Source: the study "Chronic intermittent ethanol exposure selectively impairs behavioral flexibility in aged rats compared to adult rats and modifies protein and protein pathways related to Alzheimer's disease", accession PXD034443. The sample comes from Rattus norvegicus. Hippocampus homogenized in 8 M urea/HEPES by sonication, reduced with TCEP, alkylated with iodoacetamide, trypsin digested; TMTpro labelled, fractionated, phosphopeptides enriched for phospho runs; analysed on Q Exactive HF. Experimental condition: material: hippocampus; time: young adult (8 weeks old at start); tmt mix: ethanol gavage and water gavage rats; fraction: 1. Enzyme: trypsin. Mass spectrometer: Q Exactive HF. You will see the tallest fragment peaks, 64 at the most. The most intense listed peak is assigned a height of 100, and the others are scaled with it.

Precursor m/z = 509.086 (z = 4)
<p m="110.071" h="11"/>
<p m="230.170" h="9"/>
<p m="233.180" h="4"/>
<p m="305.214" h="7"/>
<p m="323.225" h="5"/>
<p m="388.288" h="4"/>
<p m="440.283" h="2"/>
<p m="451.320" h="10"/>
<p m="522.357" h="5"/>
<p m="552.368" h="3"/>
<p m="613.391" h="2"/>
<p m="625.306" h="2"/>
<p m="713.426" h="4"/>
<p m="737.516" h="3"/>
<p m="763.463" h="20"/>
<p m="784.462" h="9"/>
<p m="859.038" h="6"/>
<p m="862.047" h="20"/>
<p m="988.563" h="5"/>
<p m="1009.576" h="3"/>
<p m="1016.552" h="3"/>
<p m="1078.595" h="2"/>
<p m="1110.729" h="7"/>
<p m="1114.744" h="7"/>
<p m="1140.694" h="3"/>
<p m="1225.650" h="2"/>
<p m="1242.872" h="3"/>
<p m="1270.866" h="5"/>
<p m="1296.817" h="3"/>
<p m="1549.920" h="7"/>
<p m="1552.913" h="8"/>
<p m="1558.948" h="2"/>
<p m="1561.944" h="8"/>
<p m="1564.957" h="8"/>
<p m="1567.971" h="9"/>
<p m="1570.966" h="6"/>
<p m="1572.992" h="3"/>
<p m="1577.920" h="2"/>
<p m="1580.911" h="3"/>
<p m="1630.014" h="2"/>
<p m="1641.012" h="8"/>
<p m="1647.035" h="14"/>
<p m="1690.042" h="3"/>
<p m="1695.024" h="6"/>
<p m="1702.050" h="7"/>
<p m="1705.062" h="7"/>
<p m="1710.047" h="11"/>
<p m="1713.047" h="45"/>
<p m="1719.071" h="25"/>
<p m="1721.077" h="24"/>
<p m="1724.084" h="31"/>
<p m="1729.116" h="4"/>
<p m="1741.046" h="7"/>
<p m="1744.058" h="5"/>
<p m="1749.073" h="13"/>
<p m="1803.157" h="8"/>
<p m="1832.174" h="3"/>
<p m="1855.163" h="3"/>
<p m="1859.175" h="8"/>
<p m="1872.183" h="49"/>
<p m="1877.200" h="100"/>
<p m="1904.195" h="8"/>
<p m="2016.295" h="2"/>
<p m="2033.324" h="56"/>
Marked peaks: 451.320: y1 | 552.368: y2 | 763.463: y4 | 1296.817: y6 | 737.516: b1 | 1270.866: b3 | 1242.872: a3 | 2033.324: parent | 305.214: tag ion
ID: (+304.21)-K(+304.21)TK(+304.21)PNTK(+304.21) (90%)
Modifications: a TMTpro tag on the N-terminus, a TMTpro tag on K1, a TMTpro tag on K3 and a TMTpro tag on K7
Chemical formula: C67[13C]28H165N15[15N]8O23
Monoisotopic mass: 2032.3151 Da
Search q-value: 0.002
From protein: SWI/SNF-related matrix-associated actin-dependent regulator of chromatin subfamily B member 1 (Smarcb1, A0A8J8YH81)
Protein positions: 71-77
Species: Rattus norvegicus
Measured neutral mass: 2032.315 Da